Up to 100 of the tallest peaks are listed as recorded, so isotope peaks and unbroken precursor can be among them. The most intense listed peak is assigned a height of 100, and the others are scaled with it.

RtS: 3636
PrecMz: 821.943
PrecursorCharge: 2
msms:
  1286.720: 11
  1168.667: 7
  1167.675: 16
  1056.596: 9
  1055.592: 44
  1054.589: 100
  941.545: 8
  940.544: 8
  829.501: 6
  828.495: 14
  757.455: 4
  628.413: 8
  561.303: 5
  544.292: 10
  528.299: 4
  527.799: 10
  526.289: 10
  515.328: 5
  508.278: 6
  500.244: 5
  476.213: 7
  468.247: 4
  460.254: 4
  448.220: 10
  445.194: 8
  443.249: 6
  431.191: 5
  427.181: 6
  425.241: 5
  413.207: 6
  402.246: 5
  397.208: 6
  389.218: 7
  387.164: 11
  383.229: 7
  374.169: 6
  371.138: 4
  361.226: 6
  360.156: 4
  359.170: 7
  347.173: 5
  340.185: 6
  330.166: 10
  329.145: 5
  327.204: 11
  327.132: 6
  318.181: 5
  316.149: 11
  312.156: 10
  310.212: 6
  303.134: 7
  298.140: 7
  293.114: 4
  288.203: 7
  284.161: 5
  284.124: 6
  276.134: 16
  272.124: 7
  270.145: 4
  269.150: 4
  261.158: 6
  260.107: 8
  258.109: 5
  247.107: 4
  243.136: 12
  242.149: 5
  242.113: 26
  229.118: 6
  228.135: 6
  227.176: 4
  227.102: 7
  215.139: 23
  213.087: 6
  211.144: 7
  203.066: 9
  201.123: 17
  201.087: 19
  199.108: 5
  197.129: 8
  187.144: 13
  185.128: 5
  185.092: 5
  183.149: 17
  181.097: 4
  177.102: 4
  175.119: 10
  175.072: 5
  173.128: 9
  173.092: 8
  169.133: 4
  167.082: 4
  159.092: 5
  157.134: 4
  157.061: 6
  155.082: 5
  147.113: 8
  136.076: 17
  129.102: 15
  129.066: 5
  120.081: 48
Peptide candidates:
- AEAGFLPEAELLNLR (confidence 99%)
Modifications: none
Calculated mass: 1641.8726 Da
Explained intensity: 42%
Bond coverage: 12 of 14
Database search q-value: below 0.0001
Protein: Transketolase (Tkt, P40142)
Precursor neutral mass: 1641.871 Da
Cleavage: one end was not made by the enzyme
Stretches of unproven order: A1-E2, P7-E8
Peaks accounted for: 175.119 = y1, 288.203 = y2, 402.246 = y3, 515.328 = y4, 628.413 = y5, 757.455 = y6, 828.495 = y7, 1054.589 = y9, 527.799 = y9++, 1167.675 = y10, 201.087 = b2, 272.124 = b3, 329.145 = b4, 476.213 = b5, 173.092 = a2, 448.220 = a5, 258.109 = EAG internal, 276.134 = AGF internal, 298.140 = PEA internal, 318.181 = GFL internal, 340.185 = LPE internal, 389.218 = AGFL internal, 427.181 = PEAE internal, 120.081 = imm. F, 528.299 = y9++ 13C, 829.501 = y7 13C, 1055.592 = y9 13C, 1056.596 = y9 13C2

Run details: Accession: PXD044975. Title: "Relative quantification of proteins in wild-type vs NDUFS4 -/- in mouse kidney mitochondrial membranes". Biological source: Mus musculus. Recorded for this sample: material: kidney mitochondrial membranes; genotype: Ndufs4 knockout (-/-); health: Leigh syndrome model; time: age 4-5 weeks. The protease here was trypsin. Data were collected with HCD fragmentation on Q Exactive HF.